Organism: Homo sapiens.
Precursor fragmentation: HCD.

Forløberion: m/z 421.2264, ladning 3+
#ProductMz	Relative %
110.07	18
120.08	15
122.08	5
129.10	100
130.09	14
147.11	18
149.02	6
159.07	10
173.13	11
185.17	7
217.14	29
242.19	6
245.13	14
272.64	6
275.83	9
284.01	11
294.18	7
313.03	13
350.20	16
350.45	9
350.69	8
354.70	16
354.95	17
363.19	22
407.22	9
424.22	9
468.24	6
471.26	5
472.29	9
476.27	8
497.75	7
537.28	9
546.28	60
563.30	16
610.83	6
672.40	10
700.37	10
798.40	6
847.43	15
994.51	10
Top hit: (+42.01)-KPFFHSLSEK, probability 0.99
Elemental formula: C60H88N14O16
Calculated monoisotopic mass: 1260.6503 Da
Mass error: +5.6 ppm
Protein: Thioredoxin (TXN, P10599)
Location: 39-48
Taxon: Homo sapiens
Measured neutral mass: 1260.657 Da
Residues the ladder does not order: S8-E9
Identified fragments: 129.10 [y(1)-H2O], 546.28 [y(9)(2+)], 217.14 [int. PF-CO], 363.19 [y(3)], 147.11 [y(1)], 110.07 [imm(H)], 563.30 [y(5)], 120.08 [imm(F)], 847.43 [y(7)], 245.13 [int. PF], 130.09 [y(1)-NH3], 994.51 [y(8)], 700.37 [y(6)], 424.22 [y(7)(2+)], 537.28 [y(9)-H2O(2+)], 350.69 [y(6)(2+)], 476.27 [y(4)], 497.75 [y(8)(2+)]